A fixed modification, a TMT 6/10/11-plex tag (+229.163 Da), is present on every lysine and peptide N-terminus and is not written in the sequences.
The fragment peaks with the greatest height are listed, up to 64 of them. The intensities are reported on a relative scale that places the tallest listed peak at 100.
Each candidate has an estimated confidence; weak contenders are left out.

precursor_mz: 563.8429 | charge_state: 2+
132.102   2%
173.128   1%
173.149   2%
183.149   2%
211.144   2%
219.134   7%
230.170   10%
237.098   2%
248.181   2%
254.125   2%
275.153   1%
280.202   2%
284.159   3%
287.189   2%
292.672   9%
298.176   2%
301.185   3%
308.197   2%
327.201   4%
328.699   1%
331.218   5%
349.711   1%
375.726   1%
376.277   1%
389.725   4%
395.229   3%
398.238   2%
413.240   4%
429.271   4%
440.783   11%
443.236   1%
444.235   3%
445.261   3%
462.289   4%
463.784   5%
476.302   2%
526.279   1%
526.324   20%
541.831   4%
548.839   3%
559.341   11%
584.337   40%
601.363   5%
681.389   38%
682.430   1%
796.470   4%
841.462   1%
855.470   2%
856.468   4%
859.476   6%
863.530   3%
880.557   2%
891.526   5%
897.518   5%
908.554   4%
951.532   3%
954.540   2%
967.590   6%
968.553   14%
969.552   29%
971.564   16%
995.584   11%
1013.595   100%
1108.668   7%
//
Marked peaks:
y1: 132.102
y2: 219.134
whole tag: 230.170
internal PLS: 298.176
internal PPL: 308.197
b1: 331.218
b4²⁺: 349.711
b5-NH3²⁺: 389.725
internal PPLS: 395.229
b5²⁺: 398.238
y4: 429.271
b2: 445.261
y5: 526.324
b3-NH3: 584.337
b3: 601.363
b4-NH3: 681.389
y6: 682.430
y7: 796.470
a6: 880.557
b6-NH3: 891.526
b6: 908.554
a7: 967.590
b7: 995.584
Assignment: TNRPPLSL (prob. 0.99)
Modified residues: only the fixed ones
Formula: C47[13C]4H88N13[15N]O14
Monoisotopic mass: 1125.6709 Da
Error: +0.3 ppm
Neutral mass: 1125.671 Da
Order not shown by the fragments: none

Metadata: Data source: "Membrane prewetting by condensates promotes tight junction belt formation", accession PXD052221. Species sampled: Canis lupus familiaris. Conditions of this sample: strain: MDCK-II. Protein cleavage by trypsin. Instrument for these spectra: Orbitrap Fusion Lumos.